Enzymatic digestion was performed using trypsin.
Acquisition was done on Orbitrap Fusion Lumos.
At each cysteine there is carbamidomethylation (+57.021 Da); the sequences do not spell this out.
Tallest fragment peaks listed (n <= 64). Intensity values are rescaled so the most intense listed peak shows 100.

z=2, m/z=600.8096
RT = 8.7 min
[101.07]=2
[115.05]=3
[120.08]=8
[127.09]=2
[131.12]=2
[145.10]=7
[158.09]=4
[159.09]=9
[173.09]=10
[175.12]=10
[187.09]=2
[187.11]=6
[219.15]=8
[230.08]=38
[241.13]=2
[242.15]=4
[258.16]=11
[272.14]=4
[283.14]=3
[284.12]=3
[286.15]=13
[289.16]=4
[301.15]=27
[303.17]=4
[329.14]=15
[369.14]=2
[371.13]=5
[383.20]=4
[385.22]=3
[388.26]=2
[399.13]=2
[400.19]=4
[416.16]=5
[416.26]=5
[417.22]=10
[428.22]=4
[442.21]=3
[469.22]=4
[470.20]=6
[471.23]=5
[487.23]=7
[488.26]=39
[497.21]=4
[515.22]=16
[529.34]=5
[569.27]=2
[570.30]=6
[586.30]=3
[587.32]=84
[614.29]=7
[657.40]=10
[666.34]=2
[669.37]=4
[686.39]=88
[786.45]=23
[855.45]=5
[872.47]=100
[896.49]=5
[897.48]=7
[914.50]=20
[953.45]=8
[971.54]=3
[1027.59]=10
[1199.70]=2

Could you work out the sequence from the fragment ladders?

The neutral mass calculated from the precursor m/z 600.8096 and charge 2+ is 1199.605 Da.

In the y series, reading runs from the C-terminus and begins at water plus a proton (19.018):
y1 175.12: +156.10 = R
y2 289.16: +114.04 = N
y3 417.22: +128.06 = Q
y4 488.26: +71.04 = A
y5 587.32: +99.06 = V
y6 686.39: +99.07 = V
y7 872.47: +186.08 = W
y8 971.54: +99.07 = V
Delta mass, final y ion to intact peptide (MH+): 229.07 = perhaps D + N (order unknown)

The b ions, taken from the N-terminus, build up from a proton (1.007):
b 115.05: +114.04 = tentatively N, or G + G
b 230.08: +115.03 = D
b 329.14: +99.06 = V
b 515.22: +186.08 = W
b 614.29: +99.07 = V

The steps fix [114.04 Da]DVWVVAQNR, where a mass stands for residues that they leave open.

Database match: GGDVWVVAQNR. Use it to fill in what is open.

114.04 = GG (calculated 114.043)
The whole peptide comes to 1199.605 Da, against 1199.605 measured.

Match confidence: very high
Assigned peaks:
175.12 → y1+ +R
289.16 → y2+ +N
417.22 → y3+ +Q
488.26 → y4+ +A
587.32 → y5+ +V
686.39 → y6+ +V
872.47 → y7+ +W
971.54 → y8+ +V
115.05 → b2+ +GG
230.08 → b3+ +D
329.14 → b4+ +V
515.22 → b5+ +W
614.29 → b6+ +V
158.09 → y1-NH3+
272.14 → y2-NH3+
471.23 → y4-NH3+
570.30 → y5-NH3+
669.37 → y6-NH3+
855.45 → y7-NH3+
497.21 → b5-H2O+
301.15 → a4+
487.23 → a5+
586.30 → a6+
258.16 → int VW-CO
286.15 → int VW
385.22 → int VWV
101.07 → Q immonium
159.09 → W immonium
Looks chimeric with: TALQEQLLQR (2+, m/z 600.34): b2+ 173.09, y3+ 416.26, y4+ 529.34, y5+ 657.40, y6+ 786.45, y7+ 914.50, y8+ 1027.59